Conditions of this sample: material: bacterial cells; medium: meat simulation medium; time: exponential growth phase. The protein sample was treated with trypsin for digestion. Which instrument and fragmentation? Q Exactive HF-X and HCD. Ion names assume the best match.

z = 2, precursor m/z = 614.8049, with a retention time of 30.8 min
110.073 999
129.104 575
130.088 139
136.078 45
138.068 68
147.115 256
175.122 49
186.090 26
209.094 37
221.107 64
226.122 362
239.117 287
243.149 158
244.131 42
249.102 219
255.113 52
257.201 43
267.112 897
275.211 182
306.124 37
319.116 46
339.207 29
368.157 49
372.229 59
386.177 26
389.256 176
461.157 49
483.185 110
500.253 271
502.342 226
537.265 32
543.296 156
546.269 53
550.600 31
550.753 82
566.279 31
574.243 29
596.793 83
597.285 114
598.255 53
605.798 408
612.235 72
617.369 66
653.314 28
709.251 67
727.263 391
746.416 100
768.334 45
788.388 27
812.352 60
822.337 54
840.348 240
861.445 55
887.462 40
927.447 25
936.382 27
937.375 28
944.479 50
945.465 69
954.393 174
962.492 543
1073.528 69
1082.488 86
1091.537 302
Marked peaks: 147.115 y1 +K, 275.211 y2 +K, 389.256 y3 +N, 502.342 y4 +I, 617.369 y5 +D, 746.416 y6 +E, 861.445 y7 +D, 962.492 y8 +T, 1091.537 y9 +E, 546.269 y9^2, 267.112 b2 +HE, 368.157 b3 +T, 483.185 b4 +D, 612.235 b5 +E, 727.263 b6 +D, 840.348 b7 +I, 954.393 b8 +N, 1082.488 b9 +K, 129.104 y1-H2O, 130.088 y1-NH3, 257.201 y2-H2O, 372.229 y3-NH3, 944.479 y8-H2O, 945.465 y8-NH3, 1073.528 y9-H2O, 537.265 y9-H2O^2, 249.102 b2-H2O, 709.251 b6-H2O, 822.337 b7-H2O, 936.382 b8-H2O, 937.375 b8-NH3, 239.117 a2, 812.352 a7, 605.798 precursor-H2O^2, 243.149 internal NK, 461.157 internal TDED, 110.073 imm H
Top hit: HETDEDINKK - very high
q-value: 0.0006